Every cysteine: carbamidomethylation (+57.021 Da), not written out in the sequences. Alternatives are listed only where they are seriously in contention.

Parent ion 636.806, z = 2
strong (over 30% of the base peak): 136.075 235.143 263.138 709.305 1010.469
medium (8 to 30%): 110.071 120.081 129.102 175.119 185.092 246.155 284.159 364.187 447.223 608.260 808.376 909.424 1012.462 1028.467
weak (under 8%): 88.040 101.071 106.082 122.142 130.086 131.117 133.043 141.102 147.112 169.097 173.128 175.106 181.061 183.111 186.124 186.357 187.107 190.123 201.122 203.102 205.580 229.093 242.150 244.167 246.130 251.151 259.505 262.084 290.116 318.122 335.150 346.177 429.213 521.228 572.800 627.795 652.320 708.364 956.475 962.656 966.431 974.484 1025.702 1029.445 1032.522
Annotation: {"175.119": "y1+ +R", "335.150": "y2+ +C", "521.228": "y3+ +W", "608.260": "y4+ +S", "709.305": "y5+ +T", "808.376": "y6+ +V", "909.424": "y7+ +T", "1010.469": "y8+ +T", "263.138": "b2+ +YV", "364.187": "b3+ +T", "318.122": "y2-NH3+", "346.177": "b3-H2O+", "447.223": "b4-H2O+", "235.143": "a2+", "627.795": "p-H2O++", "173.128": "internal VT-CO", "175.106": "internal TT-CO", "183.111": "internal VT-H2O", "185.092": "internal TT-H2O", "201.122": "internal VT", "203.102": "internal TT", "133.043": "C(cam) immonium", "136.075": "Y immonium"}
Candidate sequences:
* YVTTVTSWCR, probability 0.99
Chemical formula: C56H85N15O17S; Calculated mass: 1271.5969 Da; Protein match: Uncharacterized protein C5orf34 (C5orf34, Q96MH7); Species: Homo sapiens; Neutral mass: 1271.597 Da; Residues the ladder does not order: Y1-V2

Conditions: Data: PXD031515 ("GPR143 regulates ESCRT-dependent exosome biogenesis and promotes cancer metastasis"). Taxonomy: Homo sapiens. Data were collected on Q Exactive.